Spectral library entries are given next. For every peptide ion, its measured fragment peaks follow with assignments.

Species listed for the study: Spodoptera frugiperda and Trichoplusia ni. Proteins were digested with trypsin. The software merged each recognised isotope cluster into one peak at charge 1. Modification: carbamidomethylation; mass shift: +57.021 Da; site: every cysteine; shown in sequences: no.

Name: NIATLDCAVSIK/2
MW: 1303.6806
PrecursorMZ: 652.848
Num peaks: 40
110.072 184
129.102 183 y1-H2O
130.086 105 y1-NH3
141.102 89
147.113 202 y1
155.118 150
183.077 71
183.113 158
185.165 56
187.144 48
195.088 117
199.181 201
200.103 67
200.139 999 a2
213.160 56
227.175 302
228.134 320 b2
248.161 62
299.171 92 b3
326.170 92
326.243 74
347.102 49 int. DCA
347.229 143 y3
446.298 61 y4
620.278 97
677.365 74 y6
684.429 50
713.402 117
773.441 60
777.391 158
792.391 96 y7
800.431 114
864.424 103
905.475 62 y8
913.510 121
945.442 79
977.509 68
1006.524 85 y9
1012.579 68
1077.563 170 y10
Confidence: firm, 99%

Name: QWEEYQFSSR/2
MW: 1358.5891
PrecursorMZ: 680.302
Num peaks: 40
110.072 219
120.081 265 Imm-F
129.066 145
129.102 364
130.065 403
130.086 148
132.081 117
136.076 384 Imm-Y
147.113 262
156.077 127
159.092 204 Imm-W
173.129 789
175.119 423 y1
201.123 150
241.082 168 int. EE-H2O
244.165 255
245.127 113 y2-NH3
252.111 113
259.092 281 int. EE
262.152 135 y2
269.140 619
270.123 665
280.108 165
287.151 330 a2
292.129 126 int. YQ
297.135 386 b2-H2O
298.117 473 b2-NH3
349.183 338 y3
426.177 133 b3-H2O
427.161 212 b3-NH3
496.252 519 y4
607.287 157 y5-NH3
624.312 512 y5
744.402 148
787.373 796 y6
898.401 136 y7-H2O
916.415 631 y7
1027.444 230 y8-H2O
1045.458 999 y8
1341.585 694
Confidence: firm, 99%

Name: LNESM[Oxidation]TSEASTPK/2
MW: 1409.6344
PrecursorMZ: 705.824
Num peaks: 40
110.072 110
129.102 245 y1-H2O
147.113 185 y1
175.119 206
183.113 324
185.071 151
200.139 151 a2
211.108 357 b2-NH3
216.098 146 int. NE-CO
226.082 144 int. NE-H2O
226.155 156 y2-H2O
228.134 769 b2
244.093 256 int. NE
244.166 810 y2
287.145 161
340.150 145 b3-NH3
345.213 207 y3
357.177 157 b3
432.246 114 y4
503.283 207 y5
540.290 165
578.234 180
601.225 194
632.329 120 y6
691.320 115
719.357 285 y7
820.406 379 y8
828.379 141
903.444 152 y9-CH4SO
967.438 121 y9
990.474 311 y10-CH4SO
1013.456 141
1054.473 250 y10
1119.516 167 y11-CH4SO
1123.484 338
1128.488 105
1140.508 999
1183.515 106 y11
1225.538 242
1392.599 211
Confidence: firm, 99%

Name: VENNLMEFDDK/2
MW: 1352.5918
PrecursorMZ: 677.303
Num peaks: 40
110.072 272
120.081 695 Imm-F
129.102 999 y1-H2O
130.087 238 y1-NH3
136.076 188
147.113 492 y1
175.119 274
180.102 133
183.055 229
183.113 167
185.165 720
199.181 256
201.123 908 a2
213.160 238
215.139 157
226.083 121 int. EN-H2O
228.134 131 int. NL
229.093 255 int. NN
229.118 488 b2
243.134 135
244.093 121 int. EN
258.145 140
261.090 174 int. ME
262.140 550 y2
290.114 294
301.114 125
342.178 196 int. NNL
377.168 245 y3
403.201 135
471.211 401
524.237 460 y4
601.321 207
635.265 156 y5-H2O
653.277 327 y5
784.316 520 y6
882.403 178
897.402 207 y7
1011.442 136 y8
1125.488 192 y9
1256.602 674
Confidence: firm, 99%

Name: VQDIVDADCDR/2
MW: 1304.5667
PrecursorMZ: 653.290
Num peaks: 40
110.072 86
117.103 530
129.103 81
136.076 75
175.119 660 y1
183.077 136
194.081 143
200.103 305
201.123 103 int. DI-CO
211.108 339 b2-NH3
226.082 82
228.134 619 b2
229.118 87 int. DI
233.132 78
244.093 417 int. QD
322.187 109
326.135 129 b3-NH3
328.184 79 int. DIV
343.161 900 b3
347.139 125
357.177 121 int. QDI
428.250 99
433.150 84 y3-NH3
450.176 570 y3
459.247 97
565.202 102 y4
590.287 154
636.240 798 y5
719.329 188
751.267 662 y6
847.386 255
850.335 788 y7
960.472 250
963.419 391 y8
1026.488 86
1043.509 292
1078.447 999 y9
1107.508 80
1188.494 93 y10-H2O
1189.480 117 y10-NH3
Confidence: firm, 99%